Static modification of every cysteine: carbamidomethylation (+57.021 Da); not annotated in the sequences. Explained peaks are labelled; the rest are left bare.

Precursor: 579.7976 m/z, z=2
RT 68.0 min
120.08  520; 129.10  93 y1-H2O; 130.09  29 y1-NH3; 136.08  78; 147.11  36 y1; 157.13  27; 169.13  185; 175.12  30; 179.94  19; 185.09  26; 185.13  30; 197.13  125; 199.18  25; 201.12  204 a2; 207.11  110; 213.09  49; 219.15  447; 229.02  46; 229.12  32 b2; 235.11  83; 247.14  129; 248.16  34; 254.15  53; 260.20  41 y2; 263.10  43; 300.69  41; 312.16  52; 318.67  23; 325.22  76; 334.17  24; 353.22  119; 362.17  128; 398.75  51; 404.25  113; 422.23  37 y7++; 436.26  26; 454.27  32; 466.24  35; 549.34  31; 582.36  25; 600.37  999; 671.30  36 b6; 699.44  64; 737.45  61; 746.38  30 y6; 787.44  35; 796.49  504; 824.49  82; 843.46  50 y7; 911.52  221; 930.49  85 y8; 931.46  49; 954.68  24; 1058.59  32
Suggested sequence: DISPEEIDLK (90%)
Theoretical neutral mass: 1157.5816 Da; Explained intensity: 12%; Backbone bonds with an ion: 6 of 9; Protein's organism: Homo sapiens; Residues the ladder does not order: D1-I2, I7-D8
Probably mixed in: VFDPVPVGVTK, 2+, precursor 579.33. Ions: b2 247.14, b3 362.17, y4 404.25, y6 600.37, y9 911.52, y10 1058.59

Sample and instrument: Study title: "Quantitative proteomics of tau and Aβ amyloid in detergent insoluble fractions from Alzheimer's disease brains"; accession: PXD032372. The sample analysed here came from Homo sapiens. Experimental condition: material: frontal cortex; clinical group: Alzheimer's disease. The protease used was trypsin. These are HCD spectra acquired on Orbitrap Eclipse.